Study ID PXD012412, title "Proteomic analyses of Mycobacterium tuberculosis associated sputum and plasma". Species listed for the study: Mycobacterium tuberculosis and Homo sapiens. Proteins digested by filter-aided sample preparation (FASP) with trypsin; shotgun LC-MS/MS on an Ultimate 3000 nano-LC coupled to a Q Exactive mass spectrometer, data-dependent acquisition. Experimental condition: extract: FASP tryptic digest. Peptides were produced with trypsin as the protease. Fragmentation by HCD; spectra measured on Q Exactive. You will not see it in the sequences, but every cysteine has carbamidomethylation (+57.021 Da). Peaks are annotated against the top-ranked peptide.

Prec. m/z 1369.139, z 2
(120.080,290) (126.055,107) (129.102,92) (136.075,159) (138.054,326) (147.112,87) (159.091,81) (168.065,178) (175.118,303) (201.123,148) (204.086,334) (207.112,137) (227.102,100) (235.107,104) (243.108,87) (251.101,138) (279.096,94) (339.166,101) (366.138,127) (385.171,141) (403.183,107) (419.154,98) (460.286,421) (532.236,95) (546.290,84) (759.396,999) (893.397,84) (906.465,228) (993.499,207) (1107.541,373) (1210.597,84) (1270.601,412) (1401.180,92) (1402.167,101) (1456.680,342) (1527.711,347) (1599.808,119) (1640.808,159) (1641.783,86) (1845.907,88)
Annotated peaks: y_1+ +R = 175.118, y_4+ +ATL = 460.286, y_7+ +PSD = 759.396, y_8+ +F = 906.465, y_9+ +S = 993.499, y_10+ +N = 1107.541, y_11+ +Y = 1270.601, y_12+ +W = 1456.680, y_13+ +A = 1527.711, y_14+ +L = 1640.808, b_4+ = 403.183, b_8+ = 893.397, b_4-H2O+ = 385.171, b_5-H2O+ = 532.236, internal-IS = 201.123, internal-SF-CO = 207.112, internal-SF = 235.107, internal-QN = 243.108, immonium F = 120.080, immonium Y = 136.075, immonium W = 159.091
Best candidate: SDISFQNTGFLAWYNSFPSDATLR
Confidence: high
Matched intensity: 68%; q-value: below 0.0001; Taxon: Homo sapiens